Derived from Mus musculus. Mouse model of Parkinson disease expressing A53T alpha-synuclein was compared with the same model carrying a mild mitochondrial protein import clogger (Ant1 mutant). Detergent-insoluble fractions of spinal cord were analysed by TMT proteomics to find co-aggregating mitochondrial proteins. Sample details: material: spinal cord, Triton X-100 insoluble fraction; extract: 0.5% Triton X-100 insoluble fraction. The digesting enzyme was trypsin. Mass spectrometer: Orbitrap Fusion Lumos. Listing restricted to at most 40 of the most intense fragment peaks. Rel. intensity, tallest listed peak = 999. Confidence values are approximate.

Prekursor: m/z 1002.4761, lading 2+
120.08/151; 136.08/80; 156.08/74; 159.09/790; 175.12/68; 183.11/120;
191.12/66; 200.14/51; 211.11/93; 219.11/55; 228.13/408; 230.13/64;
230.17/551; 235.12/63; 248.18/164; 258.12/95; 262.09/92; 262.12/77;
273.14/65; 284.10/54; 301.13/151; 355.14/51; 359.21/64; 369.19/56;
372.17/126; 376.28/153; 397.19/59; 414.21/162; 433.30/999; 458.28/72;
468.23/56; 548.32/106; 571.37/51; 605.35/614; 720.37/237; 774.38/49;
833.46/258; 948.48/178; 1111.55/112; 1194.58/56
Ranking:
1) LNWAFNM[Oxidation]YDLDGDGK[TMT6plex], confident
PTMs: oxidation on M7 and a TMT 6/10/11-plex tag on K15
Formula: C87[13C]4H131N20[15N]O28S
Precursor error: +3.9 ppm
Explained intensity: 87%
Species: Mus musculus
Observed mass: 2002.938 Da
Order taken from the database: L1-N2, A4-M7
Annotated peaks: 120.08 -> imm F, 136.08 -> imm Y, 159.09 -> imm W, 191.12 -> int. AF-CO, 200.14 -> a2, 211.11 -> b2-NH3, 219.11 -> int. AF, 228.13 -> b2, 230.13 -> int. WA-CO, 230.17 -> intact tag, 258.12 -> int. WA, 262.09 -> int. NM[Oxidation], 262.12 -> int. FN, 273.14 -> int. NW-CO, 301.13 -> int. NW, 372.17 -> int. NWA, 376.28 -> y1, 397.19 -> b3-NH3, 414.21 -> b3, 433.30 -> y2, 468.23 -> b4-NH3, 548.32 -> y3, 605.35 -> y4, 720.37 -> y5, 833.46 -> y6, 948.48 -> y7, 1111.55 -> y8, 1194.58 -> y9-CH4SO